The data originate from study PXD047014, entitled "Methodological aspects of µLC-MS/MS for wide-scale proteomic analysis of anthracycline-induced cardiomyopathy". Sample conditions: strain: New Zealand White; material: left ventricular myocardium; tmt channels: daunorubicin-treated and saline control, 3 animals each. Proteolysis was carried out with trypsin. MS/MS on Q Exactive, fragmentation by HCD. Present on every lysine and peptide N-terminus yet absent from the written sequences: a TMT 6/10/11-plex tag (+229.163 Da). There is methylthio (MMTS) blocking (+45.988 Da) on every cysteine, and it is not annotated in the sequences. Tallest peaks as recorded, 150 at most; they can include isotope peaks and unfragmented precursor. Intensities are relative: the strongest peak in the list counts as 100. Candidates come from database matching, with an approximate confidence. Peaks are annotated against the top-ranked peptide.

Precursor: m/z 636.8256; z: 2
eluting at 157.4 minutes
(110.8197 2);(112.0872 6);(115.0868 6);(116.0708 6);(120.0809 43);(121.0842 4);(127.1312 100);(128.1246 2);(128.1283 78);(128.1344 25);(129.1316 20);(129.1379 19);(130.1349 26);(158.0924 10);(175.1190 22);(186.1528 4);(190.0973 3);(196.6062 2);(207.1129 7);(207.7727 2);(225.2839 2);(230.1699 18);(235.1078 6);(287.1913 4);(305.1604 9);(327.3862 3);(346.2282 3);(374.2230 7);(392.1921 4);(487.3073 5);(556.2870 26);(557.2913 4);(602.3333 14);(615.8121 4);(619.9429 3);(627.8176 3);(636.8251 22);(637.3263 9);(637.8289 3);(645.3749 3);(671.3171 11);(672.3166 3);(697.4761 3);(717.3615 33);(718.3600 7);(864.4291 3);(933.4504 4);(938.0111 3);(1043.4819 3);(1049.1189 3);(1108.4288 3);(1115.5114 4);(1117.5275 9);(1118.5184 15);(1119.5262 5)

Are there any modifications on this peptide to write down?
Negative.

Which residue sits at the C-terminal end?
The residue is arginine (R).

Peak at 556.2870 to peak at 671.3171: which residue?
The observed gap, 115.0301, agrees with the residue mass of aspartate (D), 115.0269.

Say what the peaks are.
175.12 y1; 556.29 y4; 671.32 y5; 287.19 b1; 374.22 b2; 487.31 b3; 602.33 b4; 717.36 b5; 864.43 b6; 158.09 y1-NH3; 305.16 y2-NH3; 392.19 y3-NH3; 933.45 b7-H2O; 346.23 a2; 627.82 precursor-H2O^2; 636.83 precursor^2; 207.11 FS-CO internal; 235.11 FS internal; 112.09 imm R-NH3; 120.08 imm F; 230.17 cleaved tag; 127.13 reporter; 128.12 reporter; 128.13 reporter; 128.13 reporter; 129.13 reporter; 129.14 reporter; 130.13 reporter; 121.08 imm F M+1; 557.29 y4 M+1; 637.33 precursor^2 M+1; 637.83 precursor^2 M+2; 672.32 y5 M+1; 718.36 b5 M+1

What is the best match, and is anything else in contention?
GSLDDFSFR [very strong]

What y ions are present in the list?
y1, y4 and y5.

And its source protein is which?
Fibrinogen A-alpha chain (O97644), residues 280 to 288 (shared; other genes: 1).

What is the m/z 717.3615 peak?
You are looking at b5 at m/z 717.3615, which corresponds to the first 5 residues (GSLDD), charge 1+.